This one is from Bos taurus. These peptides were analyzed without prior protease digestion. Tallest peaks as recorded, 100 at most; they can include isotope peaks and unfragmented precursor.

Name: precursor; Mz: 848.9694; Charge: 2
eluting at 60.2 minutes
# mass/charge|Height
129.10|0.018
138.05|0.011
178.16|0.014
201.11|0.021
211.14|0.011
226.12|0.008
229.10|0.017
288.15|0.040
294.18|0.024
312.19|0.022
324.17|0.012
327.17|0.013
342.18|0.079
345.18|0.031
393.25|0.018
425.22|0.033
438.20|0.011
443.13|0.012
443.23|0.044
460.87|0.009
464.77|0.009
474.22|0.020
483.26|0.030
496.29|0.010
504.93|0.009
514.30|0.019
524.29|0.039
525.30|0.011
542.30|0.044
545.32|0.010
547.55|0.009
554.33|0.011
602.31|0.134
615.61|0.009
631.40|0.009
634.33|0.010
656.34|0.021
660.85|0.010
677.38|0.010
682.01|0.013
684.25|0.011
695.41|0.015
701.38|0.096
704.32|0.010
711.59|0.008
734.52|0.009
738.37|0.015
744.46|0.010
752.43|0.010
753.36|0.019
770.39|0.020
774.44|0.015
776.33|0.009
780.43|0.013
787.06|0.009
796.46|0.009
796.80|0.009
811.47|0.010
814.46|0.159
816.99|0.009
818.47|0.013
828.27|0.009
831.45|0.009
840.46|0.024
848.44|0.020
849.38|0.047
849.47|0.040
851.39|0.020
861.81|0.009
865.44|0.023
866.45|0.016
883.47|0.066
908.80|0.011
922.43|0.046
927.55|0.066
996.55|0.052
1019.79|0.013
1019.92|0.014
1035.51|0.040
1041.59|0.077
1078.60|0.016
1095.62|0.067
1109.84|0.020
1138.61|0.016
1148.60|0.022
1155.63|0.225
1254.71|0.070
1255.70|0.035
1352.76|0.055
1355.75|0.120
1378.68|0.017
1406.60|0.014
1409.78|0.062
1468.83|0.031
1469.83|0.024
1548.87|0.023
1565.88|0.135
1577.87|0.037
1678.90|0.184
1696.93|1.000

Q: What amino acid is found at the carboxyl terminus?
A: Residue: threonine (T).

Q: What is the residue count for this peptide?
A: The peptide is 16 residues long.

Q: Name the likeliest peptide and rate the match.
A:
1. MPLTVNNIIVKEGPAT, probability 0.99

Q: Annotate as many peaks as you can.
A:
- 288.15: y3
- 345.18: y4
- 474.22: y5
- 602.31: y6
- 701.38: y7
- 814.46: y8
- 927.55: y9
- 1041.59: y10
- 1155.63: y11
- 1254.71: y12
- 1355.75: y13
- 1468.83: y14
- 1565.88: y15
- 229.10: b2
- 342.18: b3
- 443.23: b4
- 542.30: b5
- 656.34: b6
- 770.39: b7
- 883.47: b8
- 996.55: b9
- 1095.62: b10
- 1352.76: b12
- 1409.78: b13
- 1577.87: b15
- 327.17: y4-H2O
- 796.46: y8-H2O
- 1138.61: y11-NH3
- 1548.87: y15-NH3
- 774.44: y15-H2O++
- 324.17: b3-H2O
- 425.22: b4-H2O
- 524.29: b5-H2O
- 753.36: b7-NH3
- 1078.60: b10-NH3
- 780.43: b15-H2O++
- 201.11: a2
- 514.30: a5
- 840.46: precursor-NH3++
- 1696.93: precursor
- 211.14: int PL
- 226.12: int GPA
- 294.18: int PLT-H2O
- 312.19: int PLT
- 525.30: int PLTVN
- 1255.70: y12 isotope
- 1469.83: y14 isotope

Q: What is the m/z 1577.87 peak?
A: The ion at m/z 1577.87 is b15, corresponding to the first 15 residues (MPLTVNNIIVKEGPA), charge 1+.

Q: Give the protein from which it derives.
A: Carboxypeptidase D (CPD, E1BLR9), residues 437 to 452.